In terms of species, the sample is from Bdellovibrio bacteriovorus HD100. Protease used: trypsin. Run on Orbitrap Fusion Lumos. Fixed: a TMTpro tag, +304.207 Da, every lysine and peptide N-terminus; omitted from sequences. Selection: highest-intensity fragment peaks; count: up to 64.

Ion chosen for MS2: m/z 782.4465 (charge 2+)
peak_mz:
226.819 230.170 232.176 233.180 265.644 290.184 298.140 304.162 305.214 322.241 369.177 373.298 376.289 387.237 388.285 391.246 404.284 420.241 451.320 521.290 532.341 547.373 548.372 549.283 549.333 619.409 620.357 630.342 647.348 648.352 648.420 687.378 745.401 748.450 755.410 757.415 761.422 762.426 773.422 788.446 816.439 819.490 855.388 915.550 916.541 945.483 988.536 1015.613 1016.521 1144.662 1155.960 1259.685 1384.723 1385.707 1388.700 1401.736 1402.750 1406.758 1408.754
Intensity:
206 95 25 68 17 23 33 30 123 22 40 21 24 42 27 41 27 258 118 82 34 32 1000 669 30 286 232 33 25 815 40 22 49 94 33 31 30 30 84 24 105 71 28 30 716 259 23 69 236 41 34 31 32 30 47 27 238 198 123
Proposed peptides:
1. DEVPAEAPK - 99%
Calculated monoisotopic mass: 1562.8801 Da | Precursor error: -1.1 ppm | Intensity explained: 74% | From protein: Translation initiation factor IF-2 (infB, Q6MMS6) | Residues: 101-109 | Protein's organism: Bdellovibrio bacteriovorus | Precursor neutral mass: 1562.878 Da | Order taken from the database: none
Fragment matches: y_2 at 548.372, b_3 at 648.352, y_6 at 916.541, b_2 at 549.283, y_3 at 619.409, b_6 at 945.483, b_1 at 420.241, b_7 at 1016.521, a_3 at 620.357, tag ion at 305.214, y_1 at 451.320, b_5 at 816.439, y_4 at 748.450, a_2 at 521.290, y_5 at 819.490, y_7 at 1015.613, b_4 at 745.401, y_8 at 1144.662, PAEA internal at 369.177, b_3-H2O at 630.342, PAE internal at 298.140, a_5 at 788.446